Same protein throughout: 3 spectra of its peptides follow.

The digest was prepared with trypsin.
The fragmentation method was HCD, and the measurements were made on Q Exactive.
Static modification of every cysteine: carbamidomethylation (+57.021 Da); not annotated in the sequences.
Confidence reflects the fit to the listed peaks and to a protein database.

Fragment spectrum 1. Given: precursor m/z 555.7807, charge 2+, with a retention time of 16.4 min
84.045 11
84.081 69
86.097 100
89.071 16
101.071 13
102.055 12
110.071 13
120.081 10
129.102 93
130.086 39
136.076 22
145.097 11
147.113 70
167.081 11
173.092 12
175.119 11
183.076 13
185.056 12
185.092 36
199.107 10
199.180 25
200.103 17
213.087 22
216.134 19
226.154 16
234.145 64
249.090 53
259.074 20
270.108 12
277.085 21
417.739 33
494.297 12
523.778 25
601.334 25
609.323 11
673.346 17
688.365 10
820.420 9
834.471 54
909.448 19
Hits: {"M[Oxidation]EPKDFISK": "very high, 99%"}
Fragment matches:
84.045 imm. E-H2O
84.081 imm. K-NH3
86.097 imm. L/I
102.055 imm. E
120.081 imm. F
129.102 y(1)-H2O
130.086 y(1)-NH3
147.113 y(1)
213.087 b(2)-CH4SO
216.134 y(2)-H2O
226.154 int(PK)
234.145 y(2)
249.090 a(2)
259.074 b(2)-H2O
277.085 b(2)
417.739 y(7)++
494.297 y(4)
523.778 precursor-CH4SO++
601.334 int(PKDFI)
609.323 y(5)
688.365 int(PKDFIS)
834.471 y(7)

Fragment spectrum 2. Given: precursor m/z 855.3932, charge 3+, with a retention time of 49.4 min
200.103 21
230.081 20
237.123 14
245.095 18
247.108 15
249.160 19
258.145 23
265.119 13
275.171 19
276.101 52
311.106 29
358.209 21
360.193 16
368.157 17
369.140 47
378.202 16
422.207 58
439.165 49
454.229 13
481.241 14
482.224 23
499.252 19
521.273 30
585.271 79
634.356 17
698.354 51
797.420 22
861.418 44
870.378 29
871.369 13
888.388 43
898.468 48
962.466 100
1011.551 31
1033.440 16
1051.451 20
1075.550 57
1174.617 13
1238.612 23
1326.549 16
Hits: {"QAADLCTGAYM[Oxidation]QYITYLYM[Oxidation]QK": "very high, 99%"}
Fragment matches:
200.103 b(2)
237.123 int(TY-CO)
247.108 int(TY-H2O)
258.145 y(2)-NH3
265.119 int(TY)
275.171 y(2)
276.101 int(M[Oxidation]Q)
311.106 int(YM[Oxidation])
358.209 y(3)-CH4SO
360.193 int(YIT-H2O)
368.157 b(4)-H2O
369.140 b(4)-NH3
378.202 int(YIT)
422.207 y(3)
439.165 int(YM[Oxidation]Q)
481.241 b(5)-H2O
482.224 b(5)-NH3
499.252 b(5)
521.273 y(4)-CH4SO
585.271 y(4)
634.356 y(5)-CH4SO
698.354 y(5)
797.420 y(6)-CH4SO
861.418 y(6)
870.378 b(9)-H2O
871.369 b(9)-NH3
888.388 b(9)
898.468 y(7)-CH4SO
962.466 y(7)
1011.551 y(8)-CH4SO
1051.451 b(10)
1075.550 y(8)
1174.617 y(9)-CH4SO
1238.612 y(9)
1326.549 b(12)

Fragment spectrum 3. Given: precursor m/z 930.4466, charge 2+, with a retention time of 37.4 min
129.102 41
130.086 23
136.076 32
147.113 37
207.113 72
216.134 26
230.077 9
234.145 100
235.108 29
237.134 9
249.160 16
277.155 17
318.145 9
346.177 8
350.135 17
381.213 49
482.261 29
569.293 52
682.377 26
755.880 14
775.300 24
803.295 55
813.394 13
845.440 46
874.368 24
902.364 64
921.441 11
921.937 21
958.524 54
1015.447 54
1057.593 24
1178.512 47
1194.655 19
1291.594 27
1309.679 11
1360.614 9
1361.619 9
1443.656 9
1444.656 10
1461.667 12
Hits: {"SFDNSDHVIYLSTFSK": "very high, 99%"}
Fragment matches:
129.102 y(1)-H2O
130.086 y(1)-NH3
136.076 imm. Y
147.113 y(1)
207.113 a(2)
216.134 y(2)-H2O
230.077 int(DN)
234.145 y(2)
235.108 b(2)
237.134 int(HV)
249.160 int(IY-CO)
277.155 int(IY)
350.135 b(3)
381.213 y(3)
482.261 y(4)
569.293 y(5)
682.377 y(6)
755.880 y(13)++
775.300 a(7)
803.295 b(7)
813.394 y(14)++
845.440 y(7)
874.368 a(8)
902.364 b(8)
921.441 precursor-H2O++
921.937 precursor-NH3++
958.524 y(8)
1015.447 b(9)
1057.593 y(9)
1178.512 b(10)
1194.655 y(10)
1291.594 b(11)
1309.679 y(11)
1360.614 b(12)-H2O
1361.619 b(12)-H2O iso1
1461.667 b(13)-H2O

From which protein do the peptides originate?
Aminotransferase, class I (COPRO5265_0556, B5Y814, Coprothermobacter proteolyticus).

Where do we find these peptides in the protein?
MEPKDFISK (1-9), SFDNSDHVIYLSTFSK (229-244), QAADLCTGAYMQYITYLYMQK (270-290).

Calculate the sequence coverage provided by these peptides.
Residues covered: 46; residues in the protein: 406; coverage: 11%.